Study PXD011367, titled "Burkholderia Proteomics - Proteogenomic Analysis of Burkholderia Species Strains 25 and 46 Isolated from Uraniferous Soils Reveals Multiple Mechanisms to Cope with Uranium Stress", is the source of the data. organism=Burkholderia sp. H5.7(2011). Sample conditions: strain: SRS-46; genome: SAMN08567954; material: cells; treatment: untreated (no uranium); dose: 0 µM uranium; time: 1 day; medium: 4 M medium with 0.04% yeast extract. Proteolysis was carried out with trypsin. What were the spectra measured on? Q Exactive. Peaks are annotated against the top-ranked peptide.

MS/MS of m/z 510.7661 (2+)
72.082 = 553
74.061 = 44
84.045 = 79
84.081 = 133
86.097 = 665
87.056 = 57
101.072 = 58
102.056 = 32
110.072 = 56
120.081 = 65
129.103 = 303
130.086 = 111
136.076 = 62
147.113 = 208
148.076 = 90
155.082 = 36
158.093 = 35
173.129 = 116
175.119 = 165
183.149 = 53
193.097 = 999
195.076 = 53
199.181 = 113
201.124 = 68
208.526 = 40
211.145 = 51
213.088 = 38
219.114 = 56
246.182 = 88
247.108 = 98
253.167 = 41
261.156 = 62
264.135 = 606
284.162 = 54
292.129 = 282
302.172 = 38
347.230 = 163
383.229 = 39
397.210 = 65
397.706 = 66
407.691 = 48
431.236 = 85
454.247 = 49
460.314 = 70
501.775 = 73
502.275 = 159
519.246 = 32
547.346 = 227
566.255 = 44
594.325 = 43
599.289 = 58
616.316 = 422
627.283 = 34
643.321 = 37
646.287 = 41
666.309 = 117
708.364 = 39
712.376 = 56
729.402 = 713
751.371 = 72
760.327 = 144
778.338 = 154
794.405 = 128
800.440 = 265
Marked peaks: 175.12 -> y1 +R; 431.24 -> y4 +ANA; 502.28 -> y5 +A; 616.32 -> y6 +N; 729.40 -> y7 +L; 800.44 -> y8 +A; 292.13 -> b2 +[+57.0215]-YA; 158.09 -> y1-NH3; 599.29 -> y6-NH3; 712.38 -> y7-NH3; 643.32 -> b6-H2O; 193.10 -> a1; 264.14 -> a2; 86.10 -> L/I immonium; 87.06 -> N immonium; 136.08 -> Y immonium
Best hit: [+57.0215]-YALNAANAR, probability 80%
Neutral mass: 1019.518 Da